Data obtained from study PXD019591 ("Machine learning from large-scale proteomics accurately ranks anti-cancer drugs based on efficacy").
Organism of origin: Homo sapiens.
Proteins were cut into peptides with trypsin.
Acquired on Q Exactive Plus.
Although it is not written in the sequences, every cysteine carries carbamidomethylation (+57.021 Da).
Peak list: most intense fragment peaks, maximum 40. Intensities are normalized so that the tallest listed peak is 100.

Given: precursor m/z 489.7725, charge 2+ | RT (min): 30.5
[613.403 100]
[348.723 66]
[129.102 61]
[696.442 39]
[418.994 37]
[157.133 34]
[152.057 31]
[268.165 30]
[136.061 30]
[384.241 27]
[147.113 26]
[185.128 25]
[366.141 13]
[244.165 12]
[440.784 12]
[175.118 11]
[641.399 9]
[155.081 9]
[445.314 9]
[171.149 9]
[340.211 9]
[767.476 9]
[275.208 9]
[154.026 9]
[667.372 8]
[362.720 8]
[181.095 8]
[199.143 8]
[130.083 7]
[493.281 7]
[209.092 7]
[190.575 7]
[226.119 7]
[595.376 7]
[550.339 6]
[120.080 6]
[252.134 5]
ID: LAT(+79.97)PAGLKK
How sure: 99%
PTMs: phosphorylation on T3; Elemental formula: C41H76N11O14P; Matched intensity: 66%; Species: Homo sapiens; Observed mass: 977.530 Da
Peak labels: 129.10: y1-18, 147.11: y1, 157.13: a2, 185.13: b2, 226.12: internal PAG, 268.17: b3-98, 275.21: y2, 348.72: y7-98^2+, 366.14: b3, 384.24: y8-98^2+, 440.78: precursor-98^2+, 445.31: y4, 493.28: b6-98, 613.40: y6, 696.44: y7-98, 767.48: y8-98